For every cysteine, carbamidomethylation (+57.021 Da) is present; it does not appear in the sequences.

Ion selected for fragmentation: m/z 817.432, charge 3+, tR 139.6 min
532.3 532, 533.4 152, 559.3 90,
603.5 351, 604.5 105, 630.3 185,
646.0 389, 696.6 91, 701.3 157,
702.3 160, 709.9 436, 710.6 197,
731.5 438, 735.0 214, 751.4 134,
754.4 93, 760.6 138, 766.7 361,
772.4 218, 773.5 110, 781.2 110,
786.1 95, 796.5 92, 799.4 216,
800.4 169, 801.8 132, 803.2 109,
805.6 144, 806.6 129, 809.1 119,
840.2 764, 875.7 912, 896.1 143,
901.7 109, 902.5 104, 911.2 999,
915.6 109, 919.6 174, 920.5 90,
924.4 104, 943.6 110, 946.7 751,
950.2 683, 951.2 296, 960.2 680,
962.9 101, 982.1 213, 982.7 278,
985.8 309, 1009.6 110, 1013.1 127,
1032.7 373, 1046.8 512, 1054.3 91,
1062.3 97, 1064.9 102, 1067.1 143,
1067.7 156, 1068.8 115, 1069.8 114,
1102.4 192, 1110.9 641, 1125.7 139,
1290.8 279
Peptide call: TEQEAAAAFIKPFDLSQAPLFR (very strong)
Modified residues: none
Formula: C113H172N28O33
Calculated mass: 2449.2642 Da
Cleavages seen: 13 of 21
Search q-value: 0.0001
Fragment matches: 532.3 (y4) | 533.4 (y4 iso1) | 559.3 (b5) | 603.5 (y5) | 604.5 (y5 iso1) | 630.3 (b6) | 646.0 (y11++) | 701.3 (b7) | 709.9 (y12++) | 731.5 (y6) | 754.4 (b8-H2O) | 760.6 (b14++) | 766.7 (y13++) | 772.4 (b8) | 773.5 (b8 iso1) | 840.2 (y14++) | 875.7 (y15++) | 911.2 (y16++) | 919.6 (b9) | 920.5 (b9 iso1) | 946.7 (y17++) | 960.2 (b18++) | 982.1 (y18++) | 1032.7 (b10) | 1046.8 (y19++ or y9) | 1110.9 (y20++) | 1290.8 (y11)

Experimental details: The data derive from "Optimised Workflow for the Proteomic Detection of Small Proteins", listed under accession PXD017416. The sample was taken from Bacillus subtilis subsp. subtilis str. 168. Conditions of this sample: strain: 168 trp+; material: cells; extract: trypsin digest; method: LTQ Orbitrap Elite, CID. The protease here was trypsin. Dissociation method: CID. Fragments were measured at unit resolution, so match them within 0.5 m/z.